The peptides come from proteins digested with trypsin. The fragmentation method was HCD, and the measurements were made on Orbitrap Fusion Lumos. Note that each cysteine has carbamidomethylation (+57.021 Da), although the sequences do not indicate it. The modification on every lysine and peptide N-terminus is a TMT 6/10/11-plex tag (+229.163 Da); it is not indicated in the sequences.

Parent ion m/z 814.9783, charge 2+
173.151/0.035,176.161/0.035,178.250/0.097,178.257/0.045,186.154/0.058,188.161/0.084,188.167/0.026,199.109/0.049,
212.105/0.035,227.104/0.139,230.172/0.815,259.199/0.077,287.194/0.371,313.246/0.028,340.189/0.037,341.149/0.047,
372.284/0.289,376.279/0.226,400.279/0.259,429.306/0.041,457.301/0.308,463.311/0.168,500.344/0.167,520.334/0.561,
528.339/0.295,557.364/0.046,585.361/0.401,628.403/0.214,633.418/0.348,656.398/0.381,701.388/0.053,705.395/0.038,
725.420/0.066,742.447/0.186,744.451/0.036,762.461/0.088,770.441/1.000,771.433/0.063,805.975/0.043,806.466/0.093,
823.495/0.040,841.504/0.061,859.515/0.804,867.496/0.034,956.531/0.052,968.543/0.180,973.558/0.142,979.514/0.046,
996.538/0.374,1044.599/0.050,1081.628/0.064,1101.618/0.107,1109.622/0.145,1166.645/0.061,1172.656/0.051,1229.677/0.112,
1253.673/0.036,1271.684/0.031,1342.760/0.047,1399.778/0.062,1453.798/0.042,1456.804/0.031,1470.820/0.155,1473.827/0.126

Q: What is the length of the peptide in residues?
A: The peptide is 13 residues long.

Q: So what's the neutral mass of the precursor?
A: Mass (neutral) 1627.942 Da, computed as (m/z − 1.00728) × 2.

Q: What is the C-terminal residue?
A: The residue is lysine (K).

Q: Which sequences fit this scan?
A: GLGAGANPEIGSK
How sure: 99%

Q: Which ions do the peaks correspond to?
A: b7 = 770.441, whole tag = 230.172, y6 = 859.515, y3 = 520.334, b5 = 585.361, b6 = 656.398, b9 = 996.538, b1 = 287.194, y4 = 633.418, b3 = 457.301, b4 = 528.339, a2 = 372.284, b2 = 400.279, y1 = 376.279, a6 = 628.403, a7 = 742.447, a9 = 968.543, y2 = 463.311, a4 = 500.344, b10 = 1109.622, y7 = 973.558, internal-PE = 227.104, y11 = 1229.677, y9 = 1101.618, precursor-NH3²⁺ = 806.466, y5 = 762.461, a1 = 259.199, a10 = 1081.628, b11 = 1166.645, y6-H2O = 841.504, y7-NH3 = 956.531, y10 = 1172.656, y8 = 1044.599, internal-PE-CO = 199.109, internal-NPE = 341.149, y12 = 1342.760, a5 = 557.364, b9-NH3 = 979.514, precursor-H2O²⁺ = 805.975, a3 = 429.306, internal-PEI = 340.189, y5-H2O = 744.451, b12 = 1253.673, internal-NP = 212.105, b8 = 867.496